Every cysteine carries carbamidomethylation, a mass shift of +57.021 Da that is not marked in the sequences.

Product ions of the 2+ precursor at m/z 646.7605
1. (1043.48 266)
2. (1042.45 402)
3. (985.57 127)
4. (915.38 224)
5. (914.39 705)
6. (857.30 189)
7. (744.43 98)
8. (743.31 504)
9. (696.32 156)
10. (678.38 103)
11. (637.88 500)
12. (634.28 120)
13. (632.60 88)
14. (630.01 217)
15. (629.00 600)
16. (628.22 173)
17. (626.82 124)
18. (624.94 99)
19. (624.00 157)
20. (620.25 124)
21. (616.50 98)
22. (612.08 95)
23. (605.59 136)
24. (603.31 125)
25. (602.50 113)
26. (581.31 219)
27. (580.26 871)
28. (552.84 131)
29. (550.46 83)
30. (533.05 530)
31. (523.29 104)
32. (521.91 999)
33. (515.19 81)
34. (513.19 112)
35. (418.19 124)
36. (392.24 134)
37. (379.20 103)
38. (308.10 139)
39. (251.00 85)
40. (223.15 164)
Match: SYGAGNYGMCGR
Confidence: 0.99
Alternatives: n/a
Formula: C52H77N17O18S2; Calculated mass: 1291.5074 Da; Cleavages seen: 9 of 11; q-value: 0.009; Taxon: Mus musculus; Cleavage: one end was not made by the enzyme
Explained peaks: a2 at 223.15, b2 at 251.00, b3 at 308.10, b4 at 379.20, y3 at 392.24, b5-H2O at 418.19, y10²⁺ at 521.91, y4 at 523.29, y5 at 580.26, y5 13C at 581.31, y11²⁺ at 603.31, prec-H2O²⁺ at 637.88, b7-NH3 at 696.32, y6 at 743.31, y6 13C at 744.43, y7 at 857.30, y8 at 914.39, y8 13C at 915.38, y9 at 985.57, y10 at 1042.45, y10 13C at 1043.48

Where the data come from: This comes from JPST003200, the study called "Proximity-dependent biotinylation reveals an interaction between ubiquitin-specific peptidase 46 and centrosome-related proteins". Organism of origin: Mus musculus. Recorded for this sample: strain: Neuro2a; material: cells; treatment: biotin; extract: streptavidin pull-down, SDS-PAGE gel slice, in-gel trypsin digest; method: nanoLC C18, LTQ-Orbitrap Velos Pro, data-dependent CID. Proteolysis was carried out with trypsin. Expect fragment mass errors of up to 0.5 m/z.